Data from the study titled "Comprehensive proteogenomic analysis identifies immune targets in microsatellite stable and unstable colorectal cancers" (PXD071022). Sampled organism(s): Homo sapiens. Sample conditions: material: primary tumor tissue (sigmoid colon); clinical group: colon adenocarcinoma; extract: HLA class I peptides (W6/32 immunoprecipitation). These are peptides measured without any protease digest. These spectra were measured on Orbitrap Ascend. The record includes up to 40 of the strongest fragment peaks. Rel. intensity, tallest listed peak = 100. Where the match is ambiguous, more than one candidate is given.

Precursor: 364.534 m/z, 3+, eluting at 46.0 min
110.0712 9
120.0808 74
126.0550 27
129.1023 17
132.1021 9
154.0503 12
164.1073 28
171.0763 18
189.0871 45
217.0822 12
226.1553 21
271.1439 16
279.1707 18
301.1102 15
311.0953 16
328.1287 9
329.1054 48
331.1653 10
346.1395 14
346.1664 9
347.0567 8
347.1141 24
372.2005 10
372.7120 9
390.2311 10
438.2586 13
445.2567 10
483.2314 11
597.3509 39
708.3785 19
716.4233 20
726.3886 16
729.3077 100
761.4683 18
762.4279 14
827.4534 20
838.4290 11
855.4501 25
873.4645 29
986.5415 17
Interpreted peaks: 120.0808 F immonium; 132.1021 y1; 189.0871 a2; 217.0822 b2; 279.1707 y2; 372.2005 internal NTR; 438.2586 y7 2+; 761.4683 y6; 986.5415 y8-H2O
ID: SENTRPKFL
Reliability: 98%
PTMs: none | Formula: C48H78N14O15 | Matched intensity: 25% | Bond coverage: 4 of 8 | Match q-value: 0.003 | Species: Homo sapiens | Precursor neutral mass: 1090.580 Da